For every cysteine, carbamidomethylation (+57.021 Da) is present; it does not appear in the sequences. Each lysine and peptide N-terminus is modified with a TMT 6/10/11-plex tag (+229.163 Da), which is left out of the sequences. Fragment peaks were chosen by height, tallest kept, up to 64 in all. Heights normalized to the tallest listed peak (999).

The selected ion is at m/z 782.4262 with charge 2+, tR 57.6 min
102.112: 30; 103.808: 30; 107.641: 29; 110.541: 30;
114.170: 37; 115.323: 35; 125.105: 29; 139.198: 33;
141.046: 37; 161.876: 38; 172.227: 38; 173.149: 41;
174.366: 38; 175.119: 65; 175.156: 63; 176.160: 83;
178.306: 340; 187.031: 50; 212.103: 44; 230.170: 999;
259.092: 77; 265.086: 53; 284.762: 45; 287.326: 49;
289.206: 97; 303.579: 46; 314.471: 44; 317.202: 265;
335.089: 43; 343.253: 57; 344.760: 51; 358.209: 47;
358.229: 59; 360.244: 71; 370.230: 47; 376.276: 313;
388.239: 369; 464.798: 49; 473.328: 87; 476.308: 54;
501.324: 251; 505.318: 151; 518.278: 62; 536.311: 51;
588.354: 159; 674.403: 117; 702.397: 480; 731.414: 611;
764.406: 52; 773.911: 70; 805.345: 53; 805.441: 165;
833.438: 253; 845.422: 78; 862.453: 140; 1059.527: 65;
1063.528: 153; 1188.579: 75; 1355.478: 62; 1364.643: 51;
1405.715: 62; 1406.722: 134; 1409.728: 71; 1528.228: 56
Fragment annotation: 376.276 is y1 | 505.318 is y2 | 731.414 is y4 | 862.453 is y5 | 1063.528 is y7 | 317.202 is b1 | 388.239 is b2 | 501.324 is b3 | 588.354 is b4 | 702.397 is b5 | 833.438 is b6 | 1059.527 is b8 | 1188.579 is b9 | 845.422 is y5-NH3 | 370.230 is b2-H2O | 289.206 is a1 | 360.244 is a2 | 473.328 is a3 | 674.403 is a5 | 805.441 is a6 | 773.911 is parent-NH3++ | 259.092 is internal EE | 230.170 is tag ion
Rank 1: SALSNMPEEK - very strong, 99%
Chemical formula: C61[13C]8H116N14[15N]2O22S | Calculated mass: 1562.8380 Da | Bond coverage: 8 of 9 | From protein: Glutamyl aminopeptidase (Enpep, P16406) | Position in protein: 246-255 | Order taken from the database: P7-E8

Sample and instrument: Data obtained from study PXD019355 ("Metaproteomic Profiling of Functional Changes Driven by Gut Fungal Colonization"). Biological source: Mus musculus. Recorded for this sample: material: jejunal tissue. Protein digestion was performed with trypsin. Precursors were fragmented using HCD; instrument: Orbitrap Fusion Lumos.